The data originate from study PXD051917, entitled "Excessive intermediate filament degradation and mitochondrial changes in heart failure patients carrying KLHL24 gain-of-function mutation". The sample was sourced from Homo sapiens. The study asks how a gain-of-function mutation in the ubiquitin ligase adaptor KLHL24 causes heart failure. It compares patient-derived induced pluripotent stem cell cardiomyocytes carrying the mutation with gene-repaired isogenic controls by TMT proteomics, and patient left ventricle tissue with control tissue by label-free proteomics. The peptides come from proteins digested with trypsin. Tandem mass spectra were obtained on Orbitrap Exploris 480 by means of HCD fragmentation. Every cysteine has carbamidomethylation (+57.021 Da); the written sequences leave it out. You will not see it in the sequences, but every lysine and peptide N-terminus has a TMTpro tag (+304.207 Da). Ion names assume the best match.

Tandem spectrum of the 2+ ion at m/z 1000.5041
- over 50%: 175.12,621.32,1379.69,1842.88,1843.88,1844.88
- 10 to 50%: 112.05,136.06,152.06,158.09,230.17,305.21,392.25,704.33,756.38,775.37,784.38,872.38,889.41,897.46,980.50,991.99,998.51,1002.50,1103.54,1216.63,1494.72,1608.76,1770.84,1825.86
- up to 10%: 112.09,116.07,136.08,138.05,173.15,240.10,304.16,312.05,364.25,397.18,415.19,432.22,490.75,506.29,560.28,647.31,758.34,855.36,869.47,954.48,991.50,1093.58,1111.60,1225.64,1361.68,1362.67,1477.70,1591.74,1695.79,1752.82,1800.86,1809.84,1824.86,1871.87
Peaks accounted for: y_1 (175.12); y_2 (304.16); y_3 (432.22); y_4 (560.28); y_5 (647.31); y_6 (704.33); y_7 (775.37); y_8 (889.41); y_9 (1002.50); y_10 (1103.54); y_11 (1216.63); y_12 (1379.69); y_13 (1494.72); y_14 (1608.76); b_1 (392.25); b_2 (506.29); b_3 (621.32); b_4 (784.38); b_5 (897.46); b_6 (998.51); b_7 (1111.60); b_8 (1225.64); y_1-NH3 (158.09); y_3-NH3 (415.19); y_7-NH3 (758.34); y_8-NH3 (872.38); y_12-H2O (1361.68); y_12-NH3 (1362.67); y_13-NH3 (1477.70); y_14-NH3 (1591.74); b_6-H2O (980.50); b_7-H2O (1093.58); a_1 (364.25); a_4 (756.38); a_5 (869.47); precursor-H2O²⁺ (991.50); precursor-NH3²⁺ (991.99); imm R-NH3 (112.09); imm Y (136.08); whole tag (305.21)
Peptide call: SNDYLTLNAGSQQER, probability 99%
PTMs: only the fixed ones | Mass error: +0.3 ppm | Share of listed intensity explained: 62% | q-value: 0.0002 | Organism: Homo sapiens | Precursor neutral mass: 1998.994 Da | Order not fixed by the main ion series: none